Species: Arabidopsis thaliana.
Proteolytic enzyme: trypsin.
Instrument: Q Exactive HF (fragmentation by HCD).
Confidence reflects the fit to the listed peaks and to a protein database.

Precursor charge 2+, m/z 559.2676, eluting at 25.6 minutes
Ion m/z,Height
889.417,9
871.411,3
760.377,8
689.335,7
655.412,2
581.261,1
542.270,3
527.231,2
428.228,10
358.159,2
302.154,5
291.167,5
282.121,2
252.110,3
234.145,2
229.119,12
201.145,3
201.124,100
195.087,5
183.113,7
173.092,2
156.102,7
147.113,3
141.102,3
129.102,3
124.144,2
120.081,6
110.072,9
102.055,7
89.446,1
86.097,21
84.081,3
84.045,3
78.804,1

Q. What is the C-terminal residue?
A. Lysine, symbol K.

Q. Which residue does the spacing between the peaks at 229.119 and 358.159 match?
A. Observed 129.040, residue mass 129.043, matched to glutamate (E).

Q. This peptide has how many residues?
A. The peptide is 10 residues long.

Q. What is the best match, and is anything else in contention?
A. DIEAFNHGSK 99%

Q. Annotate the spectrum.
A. 84.045 (immonium E-H2O); 84.081 (immonium K-NH3); 86.097 (immonium L/I); 102.055 (immonium E); 110.072 (immonium H); 120.081 (immonium F); 129.102 (y1-H2O); 147.113 (y1); 195.087 (internal-HG); 201.124 (a2); 229.119 (b2); 234.145 (y2); 252.110 (internal-NH); 282.121 (internal-HGS); 291.167 (y3); 358.159 (b3); 428.228 (y4); 542.270 (y5); 689.335 (y6); 760.377 (y7); 871.411 (y8-H2O); 889.417 (y8)